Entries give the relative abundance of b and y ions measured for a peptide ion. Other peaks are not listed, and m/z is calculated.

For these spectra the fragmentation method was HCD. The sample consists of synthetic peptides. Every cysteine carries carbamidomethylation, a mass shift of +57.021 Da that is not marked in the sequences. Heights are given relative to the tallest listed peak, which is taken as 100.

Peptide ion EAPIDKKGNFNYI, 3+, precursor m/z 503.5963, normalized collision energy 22
132.102 85 y1
201.087 16 b2
295.165 27 y2
477.256 28 b9++
492.269 19 y8++
549.783 5 y9++
550.790 2 b10++
606.325 2 y10++
607.812 18 b11++
654.851 100 y11++
689.344 16 b12++
690.370 8 y12++

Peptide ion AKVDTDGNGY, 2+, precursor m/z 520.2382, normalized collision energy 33
182.081 100 y1
200.139 53 b2
239.103 47 y2
299.208 24 b3
414.235 24 b4
429.701 7 b9++
515.282 8 b5
630.309 16 b6
687.331 11 b7
801.374 15 b8
858.395 17 b9

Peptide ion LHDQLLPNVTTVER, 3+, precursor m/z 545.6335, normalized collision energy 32
175.119 14 y1
251.150 18 b2
304.162 7 y2
304.164 7 b5++
360.706 4 b6++
366.177 8 b3
403.230 16 y3
458.248 34 y8++
494.236 31 b4
504.278 57 y4
605.325 100 y5
607.320 90 b5
704.394 38 y6
720.404 69 b6
818.437 39 y7
915.489 69 y8
931.500 15 b8

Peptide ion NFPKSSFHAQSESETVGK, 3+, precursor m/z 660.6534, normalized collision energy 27
147.113 2 y1
204.134 2 y2
262.119 3 b2
473.233 2 b8++
508.751 2 b9++
661.330 100 b6
747.347 2 y14++
749.368 1 y7
788.855 1 b14++
808.399 1 b7
836.400 2 y8
859.921 17 y16++
1035.495 2 y10

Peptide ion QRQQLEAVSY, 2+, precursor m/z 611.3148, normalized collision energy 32
182.081 48 y1
269.113 82 y2
285.167 4 b2
327.688 9 b5++
368.182 3 y3
392.209 25 b6++
413.226 4 b3
427.728 27 b7++
520.778 4 b9++
541.284 16 b4
654.368 13 b5
783.411 48 b6
854.448 100 b7
953.516 67 b8
1040.548 12 b9